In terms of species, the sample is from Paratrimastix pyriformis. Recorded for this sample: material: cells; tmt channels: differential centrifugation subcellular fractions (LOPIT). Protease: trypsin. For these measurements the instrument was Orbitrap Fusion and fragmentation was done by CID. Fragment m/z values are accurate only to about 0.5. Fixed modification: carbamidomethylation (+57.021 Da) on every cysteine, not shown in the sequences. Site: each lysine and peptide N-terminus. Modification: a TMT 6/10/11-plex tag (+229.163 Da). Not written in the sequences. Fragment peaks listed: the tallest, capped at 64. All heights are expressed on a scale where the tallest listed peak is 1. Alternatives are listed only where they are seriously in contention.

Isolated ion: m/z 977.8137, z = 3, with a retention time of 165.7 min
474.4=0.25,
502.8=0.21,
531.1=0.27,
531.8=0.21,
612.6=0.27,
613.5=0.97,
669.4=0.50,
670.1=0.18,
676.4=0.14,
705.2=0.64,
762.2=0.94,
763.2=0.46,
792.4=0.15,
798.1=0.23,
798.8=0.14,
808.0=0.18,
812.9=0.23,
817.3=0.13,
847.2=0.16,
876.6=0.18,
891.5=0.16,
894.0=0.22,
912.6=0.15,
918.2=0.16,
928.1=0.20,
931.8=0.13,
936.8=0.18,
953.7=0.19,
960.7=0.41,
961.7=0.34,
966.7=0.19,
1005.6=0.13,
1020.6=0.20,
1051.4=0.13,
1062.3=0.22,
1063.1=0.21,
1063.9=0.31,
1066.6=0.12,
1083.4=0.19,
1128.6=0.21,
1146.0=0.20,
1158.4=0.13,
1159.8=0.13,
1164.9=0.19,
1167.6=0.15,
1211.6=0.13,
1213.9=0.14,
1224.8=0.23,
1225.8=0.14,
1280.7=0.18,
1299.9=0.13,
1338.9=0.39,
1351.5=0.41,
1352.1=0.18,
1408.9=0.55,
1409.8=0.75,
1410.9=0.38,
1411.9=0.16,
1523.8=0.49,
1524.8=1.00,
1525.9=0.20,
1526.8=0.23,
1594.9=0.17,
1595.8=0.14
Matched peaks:
* 1211.6 = y9
* 1523.8 = y12
* 762.2 = y12^2
* 1594.9 = y13
* 798.1 = y13^2
* 1128.6 = y19^2
* 676.4 = b4
* 891.5 = b6
* 1224.8 = b9
* 1408.9 = b11
* 705.2 = b11^2
* 474.4 = y4-H2O
* 1280.7 = y10-H2O
* 1225.8 = b9 isotope
* 1595.8 = y13 isotope
Likeliest peptide: AFLDSQLGYLAPQSEWN[Deamidated]ECLFGR
Certainty: leaning, 70%
Alternatives: none close